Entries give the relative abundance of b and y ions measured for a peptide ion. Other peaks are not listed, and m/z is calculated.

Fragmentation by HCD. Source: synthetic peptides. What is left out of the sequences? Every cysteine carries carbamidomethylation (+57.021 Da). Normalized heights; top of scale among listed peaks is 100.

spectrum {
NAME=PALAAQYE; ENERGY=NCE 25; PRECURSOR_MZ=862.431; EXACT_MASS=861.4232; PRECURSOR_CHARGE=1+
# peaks
148.060 9 (y1)
169.097 5 (b2)
282.181 16 (b3)
311.124 59 (y2)
353.218 36 (b4)
424.255 48 (b5)
439.182 11 (y3)
510.219 12 (y4)
552.314 100 (b6)
581.257 15 (y5)
694.341 16 (y6)
715.377 79 (b7)
}

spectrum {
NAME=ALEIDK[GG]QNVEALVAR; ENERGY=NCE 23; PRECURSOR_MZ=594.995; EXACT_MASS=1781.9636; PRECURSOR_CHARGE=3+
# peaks
175.119 3 (y1)
185.128 38 (b2)
246.156 10 (y2)
265.176 1 (y5++)
314.171 28 (b3)
329.698 2 (y6++)
345.224 15 (y3)
379.232 5 (y7++)
427.255 8 (b4)
436.253 2 (y8++)
456.743 2 (b7++)
458.309 16 (y4)
500.283 4 (y9++)
513.764 13 (b8++)
529.346 41 (y5)
542.282 5 (b5)
563.299 23 (b9++)
621.352 11 (y10++)
627.820 11 (b10++)
658.388 85 (y6)
663.338 8 (b11++)
678.865 44 (y11++)
719.880 2 (b12++)
735.407 48 (y12++)
757.457 12 (y7)
769.415 1 (b13++)
784.420 6 (b6)
799.928 100 (y13++)
856.471 2 (y14++)
871.500 8 (y8)
912.479 5 (b7)
999.558 3 (y9)
1026.521 8 (b8)
1125.590 4 (b9)
1254.632 1 (b10)
}

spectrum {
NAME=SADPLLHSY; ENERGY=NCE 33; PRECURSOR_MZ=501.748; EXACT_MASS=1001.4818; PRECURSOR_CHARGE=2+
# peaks
159.076 100 (b2)
182.081 10 (y1)
269.113 12 (y2)
274.103 41 (b3)
316.674 1 (y5++)
365.200 57 (y6++)
371.156 3 (b4)
406.172 75 (y3)
422.714 6 (y7++)
519.256 32 (y4)
597.324 1 (b6)
632.340 22 (y5)
729.393 82 (y6)
844.420 21 (y7)
915.457 2 (y8)
}

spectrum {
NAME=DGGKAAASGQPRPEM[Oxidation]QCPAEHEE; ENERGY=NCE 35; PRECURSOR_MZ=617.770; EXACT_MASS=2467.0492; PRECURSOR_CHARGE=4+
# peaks
148.060 35 (y1)
173.056 4 (b2)
230.077 2 (b3)
277.103 2 (y2)
286.145 3 (b7++)
329.661 3 (b8++)
356.151 20 (y6++)
358.172 13 (b4)
414.162 36 (y3)
422.201 5 (b10++)
429.209 13 (b5)
490.565 2 (b15+++)
500.246 19 (b6)
533.251 2 (b16+++)
543.205 10 (y4)
548.778 11 (b12++)
571.283 23 (b7)
586.595 5 (b17+++)
597.305 3 (b13++)
614.242 11 (y5)
658.315 16 (b8)
661.826 23 (b14++)
711.294 100 (y6)
715.337 11 (b9)
731.325 1 (b21+++)
735.344 28 (b15++)
799.373 17 (b16++)
813.338 21 (y13++)
843.396 6 (b10)
871.325 7 (y7)
}

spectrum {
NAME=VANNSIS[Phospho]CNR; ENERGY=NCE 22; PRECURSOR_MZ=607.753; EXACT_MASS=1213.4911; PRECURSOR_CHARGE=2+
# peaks
171.113 21 (b2)
175.119 6 (y1)
285.156 23 (b3)
289.162 5 (y2)
399.199 23 (b4)
449.193 12 (y3)
486.231 18 (b5)
522.700 100 (y8++)
558.219 33 (y9++)
616.191 66 (y4)
729.275 30 (y5)
816.307 45 (y6)
930.350 31 (y7)
1040.387 3 (b9)
1044.393 29 (y8)
1115.430 6 (y9)
}

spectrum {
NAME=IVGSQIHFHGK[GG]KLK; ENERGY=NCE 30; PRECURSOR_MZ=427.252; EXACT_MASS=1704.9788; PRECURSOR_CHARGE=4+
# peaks
147.113 12 (y1)
213.160 14 (b2)
260.197 10 (y2)
344.229 3 (y5++)
370.217 2 (y8+++)
388.292 6 (y3)
412.759 7 (y6++)
450.598 3 (y10+++)
479.609 22 (y11+++)
486.293 17 (y7++)
498.616 30 (y12+++)
531.639 6 (y13+++)
554.822 63 (y8++)
611.364 53 (y9++)
630.430 5 (y4)
675.394 25 (y10++)
687.451 25 (y5)
718.910 31 (y11++)
747.420 100 (y12++)
824.510 21 (y6)
971.578 18 (y7)
1108.637 5 (y8)
}